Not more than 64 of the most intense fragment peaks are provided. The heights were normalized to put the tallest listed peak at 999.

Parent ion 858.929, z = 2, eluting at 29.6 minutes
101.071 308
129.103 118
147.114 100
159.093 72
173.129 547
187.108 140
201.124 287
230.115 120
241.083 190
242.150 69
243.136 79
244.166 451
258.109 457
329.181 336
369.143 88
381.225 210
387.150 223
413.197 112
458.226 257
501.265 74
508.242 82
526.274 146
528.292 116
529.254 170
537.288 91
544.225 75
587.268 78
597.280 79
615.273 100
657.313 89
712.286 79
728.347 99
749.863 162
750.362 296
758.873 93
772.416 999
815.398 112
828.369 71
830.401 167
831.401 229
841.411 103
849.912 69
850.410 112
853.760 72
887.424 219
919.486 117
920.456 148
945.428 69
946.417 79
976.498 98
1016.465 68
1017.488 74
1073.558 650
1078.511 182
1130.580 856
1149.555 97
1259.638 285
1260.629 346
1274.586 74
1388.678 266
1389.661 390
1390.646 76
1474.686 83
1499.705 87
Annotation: 101.07 = imm. Q, 129.10 = y1-H2O+, 147.11 = y1+, 173.13 = a2+, 201.12 = b2+, 230.12 = int QE-CO, 242.15 = int IQ, 244.17 = y2+, 258.11 = int QE, 329.18 = b3+, 369.14 = int QEE-H2O, 381.23 = y3+, 387.15 = int QEE, 458.23 = b4+, 528.29 = y4+, 529.25 = int PFFH, 537.29 = y9++, 587.27 = b5+, 728.35 = b13-H2O++, 749.86 = y13-H2O++, 750.36 = y13-NH3++, 758.87 = y13++, 772.42 = y6+, 815.40 = y14++, 849.91 = parent-H2O++, 850.41 = parent-NH3++, 919.49 = y7+, 945.43 = b9+, 976.50 = y8+, 1073.56 = y9+, 1130.58 = y10+, 1259.64 = y11+, 1388.68 = y12+, 1499.71 = y13-NH3+
Proposed sequence: SIQEEGPGFPFFHPK (0.99)
Modifications: none; Elemental formula: C82H113N19O22; Theoretical neutral mass: 1715.8308 Da; Bond coverage: 13 of 14; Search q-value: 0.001; Peptide ends: one end was not made by the enzyme; Stretches of unproven order: P10-F11

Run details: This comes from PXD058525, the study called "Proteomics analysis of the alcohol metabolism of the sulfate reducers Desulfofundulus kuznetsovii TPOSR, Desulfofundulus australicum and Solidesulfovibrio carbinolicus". The sample: organism: Desulfofundulus kuznetsovii; strain: TPOSR; material: cells; genotype: wild type; treatment: electron donor: lactate (control); dose: 20 mM; time: mid-exponential phase; setting: 55 °C. The digesting enzyme was trypsin. Recorded with HCD fragmentation (instrument: Orbitrap Exploris 480).